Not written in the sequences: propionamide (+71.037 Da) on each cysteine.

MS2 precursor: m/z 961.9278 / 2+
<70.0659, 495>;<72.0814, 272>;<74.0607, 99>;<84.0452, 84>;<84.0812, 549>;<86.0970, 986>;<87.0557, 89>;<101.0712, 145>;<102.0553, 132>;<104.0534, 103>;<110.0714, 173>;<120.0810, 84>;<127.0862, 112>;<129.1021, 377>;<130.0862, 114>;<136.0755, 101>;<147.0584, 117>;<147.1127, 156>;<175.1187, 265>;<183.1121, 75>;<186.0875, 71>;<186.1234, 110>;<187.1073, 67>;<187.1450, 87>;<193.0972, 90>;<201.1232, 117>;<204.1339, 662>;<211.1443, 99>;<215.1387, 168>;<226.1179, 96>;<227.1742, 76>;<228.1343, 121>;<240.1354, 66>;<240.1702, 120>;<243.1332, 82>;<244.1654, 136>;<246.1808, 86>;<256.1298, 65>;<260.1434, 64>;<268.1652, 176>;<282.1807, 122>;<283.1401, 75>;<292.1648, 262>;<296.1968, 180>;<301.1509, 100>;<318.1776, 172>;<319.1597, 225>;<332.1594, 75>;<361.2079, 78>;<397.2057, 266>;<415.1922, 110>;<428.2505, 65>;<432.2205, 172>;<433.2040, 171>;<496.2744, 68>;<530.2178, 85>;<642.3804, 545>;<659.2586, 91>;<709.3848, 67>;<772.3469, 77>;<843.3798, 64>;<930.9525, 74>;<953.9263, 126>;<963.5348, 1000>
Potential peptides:
* EREDEIATMECINNGK, 99%
Intensity explained: 39%
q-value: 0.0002
Source protein: 4-trimethylaminobutyraldehyde dehydrogenase (ALDH9A1, P49189)
Location: 86-101
Organism: Homo sapiens
Assigned peaks: Imm-T = 74.06 | Imm-E-H2O = 84.05 | Imm-K-NH3 = 84.08 | Imm-L/I = 86.10 | Imm-N = 87.06 | a(1) = 102.06 | Imm-M = 104.05 | y(1)-H2O = 129.10 | y(1)-NH3 = 130.09 | y(1) = 147.11 | y(2)-H2O = 186.12 | y(2)-NH3 = 187.11 | y(2) = 204.13 | y(3)-NH3 = 301.15 | y(3) = 318.18 | b(3) = 415.19 | y(4) = 432.22 | b(4) = 530.22 | b(5) = 659.26 | b(6) = 772.35 | b(7) = 843.38

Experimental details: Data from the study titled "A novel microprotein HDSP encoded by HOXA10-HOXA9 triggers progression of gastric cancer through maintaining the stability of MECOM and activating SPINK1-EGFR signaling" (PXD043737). Taxon: Homo sapiens. Enzymatic digestion was performed using trypsin. Run on Q Exactive HF, fragmented with HCD.